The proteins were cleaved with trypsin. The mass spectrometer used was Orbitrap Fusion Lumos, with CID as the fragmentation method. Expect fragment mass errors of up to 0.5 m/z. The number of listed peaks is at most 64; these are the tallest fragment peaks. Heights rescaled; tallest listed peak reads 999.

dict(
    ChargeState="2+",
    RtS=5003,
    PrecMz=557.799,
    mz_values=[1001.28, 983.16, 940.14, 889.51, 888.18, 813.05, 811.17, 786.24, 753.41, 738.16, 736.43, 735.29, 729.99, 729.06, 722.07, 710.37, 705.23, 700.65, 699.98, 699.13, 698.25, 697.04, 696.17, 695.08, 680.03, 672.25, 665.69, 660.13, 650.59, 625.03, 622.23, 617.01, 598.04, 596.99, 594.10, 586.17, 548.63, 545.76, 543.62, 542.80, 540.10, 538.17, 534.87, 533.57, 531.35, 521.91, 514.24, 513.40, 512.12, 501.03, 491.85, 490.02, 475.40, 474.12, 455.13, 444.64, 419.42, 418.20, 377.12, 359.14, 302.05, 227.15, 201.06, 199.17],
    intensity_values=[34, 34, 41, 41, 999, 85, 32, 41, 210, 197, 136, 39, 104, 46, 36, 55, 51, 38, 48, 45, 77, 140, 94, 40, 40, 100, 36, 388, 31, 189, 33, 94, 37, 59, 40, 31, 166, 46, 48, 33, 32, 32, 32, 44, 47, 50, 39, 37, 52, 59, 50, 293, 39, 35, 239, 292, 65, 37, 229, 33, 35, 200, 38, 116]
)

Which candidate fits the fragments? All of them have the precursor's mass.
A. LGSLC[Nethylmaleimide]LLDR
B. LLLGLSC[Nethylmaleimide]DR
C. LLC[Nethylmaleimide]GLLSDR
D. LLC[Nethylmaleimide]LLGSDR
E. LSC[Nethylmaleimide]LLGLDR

C, sequence LLC[Nethylmaleimide]GLLSDR.

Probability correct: 99%
Peak labels:
- a2, 199.17
- b2, 227.15
- y3, 377.12
- y7 2+, 444.64
- b3, 455.13
- y4, 490.02
- b4, 512.12
- p-H2O 2+, 548.63
- y5-NH3, 586.17
- b5, 625.03
- y6, 660.13
- b6, 738.16
- y7, 888.18
- b8, 940.14
- y8, 1001.28